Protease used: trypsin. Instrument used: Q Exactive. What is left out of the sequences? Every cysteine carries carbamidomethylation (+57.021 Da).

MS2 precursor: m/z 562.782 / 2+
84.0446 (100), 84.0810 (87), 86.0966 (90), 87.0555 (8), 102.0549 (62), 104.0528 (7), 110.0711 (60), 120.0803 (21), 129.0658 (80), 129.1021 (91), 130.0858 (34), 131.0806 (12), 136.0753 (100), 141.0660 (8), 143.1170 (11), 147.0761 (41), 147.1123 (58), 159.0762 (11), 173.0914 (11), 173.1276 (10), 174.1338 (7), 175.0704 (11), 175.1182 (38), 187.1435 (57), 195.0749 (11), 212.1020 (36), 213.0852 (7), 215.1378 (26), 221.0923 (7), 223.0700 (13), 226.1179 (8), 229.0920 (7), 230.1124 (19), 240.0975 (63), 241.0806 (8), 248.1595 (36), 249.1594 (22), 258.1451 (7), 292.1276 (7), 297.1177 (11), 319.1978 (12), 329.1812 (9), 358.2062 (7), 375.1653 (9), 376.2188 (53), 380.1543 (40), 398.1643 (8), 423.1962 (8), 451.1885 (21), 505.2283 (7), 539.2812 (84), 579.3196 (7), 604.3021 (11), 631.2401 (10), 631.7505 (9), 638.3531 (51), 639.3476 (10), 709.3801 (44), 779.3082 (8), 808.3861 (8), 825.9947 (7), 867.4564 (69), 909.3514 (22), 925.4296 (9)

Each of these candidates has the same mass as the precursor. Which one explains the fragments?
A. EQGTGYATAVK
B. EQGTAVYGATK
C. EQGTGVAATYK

Final answer: B, EQGTAVYGATK.

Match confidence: almost certain
Fragment ions:
imm. E-18 84.0446
imm. K-17 84.0810
a1 102.0549
y1-18 129.1021
y1-17 130.0858
imm. Y 136.0753
y1 147.1123
a2 230.1124
b2-18 240.0975
b2-17 241.0806
y2 248.1595
internal-YGA 292.1276
b3-18 297.1177
y3 319.1978
internal-GTAV 329.1812
y4-18 358.2062
y4 376.2188
b4-18 398.1643
y5 539.2812
y6 638.3531
y7 709.3801
y9 867.4564